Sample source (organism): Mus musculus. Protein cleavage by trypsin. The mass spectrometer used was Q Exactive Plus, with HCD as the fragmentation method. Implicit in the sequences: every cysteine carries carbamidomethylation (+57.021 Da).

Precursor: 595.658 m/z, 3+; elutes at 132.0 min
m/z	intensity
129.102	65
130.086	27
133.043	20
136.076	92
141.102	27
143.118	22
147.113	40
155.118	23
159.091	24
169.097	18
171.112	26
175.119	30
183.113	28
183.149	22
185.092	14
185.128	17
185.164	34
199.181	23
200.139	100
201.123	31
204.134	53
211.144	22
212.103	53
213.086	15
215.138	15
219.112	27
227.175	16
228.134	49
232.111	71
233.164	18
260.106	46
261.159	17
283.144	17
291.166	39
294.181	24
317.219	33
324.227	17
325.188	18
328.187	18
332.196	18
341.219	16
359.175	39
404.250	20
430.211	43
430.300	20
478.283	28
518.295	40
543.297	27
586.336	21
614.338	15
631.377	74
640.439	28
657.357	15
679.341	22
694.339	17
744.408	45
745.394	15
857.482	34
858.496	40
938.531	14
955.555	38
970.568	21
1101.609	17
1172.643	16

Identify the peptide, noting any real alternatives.
1. CVVALATDPNILNLSGK - high

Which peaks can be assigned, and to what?
129.102 y1-H2O, 130.086 y1-NH3, 133.043 a1, 147.113 y1, 204.134 y2, 232.111 a2, 260.106 b2, 291.166 y3, 325.188 int PNI, 341.219 int NIL, 359.175 b3, 404.250 y4, 430.211 b4, 478.283 y9++, 518.295 y5, 543.297 b5, 586.336 a6, 614.338 b6, 631.377 y6, 858.496 y8, 938.531 y9-NH3, 955.555 y9

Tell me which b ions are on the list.
b2, b3, b4, b5 and b6.

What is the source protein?
Dehydrogenase/reductase SDR family member 1 (Dhrs1, Q99L04), residues 235 to 251.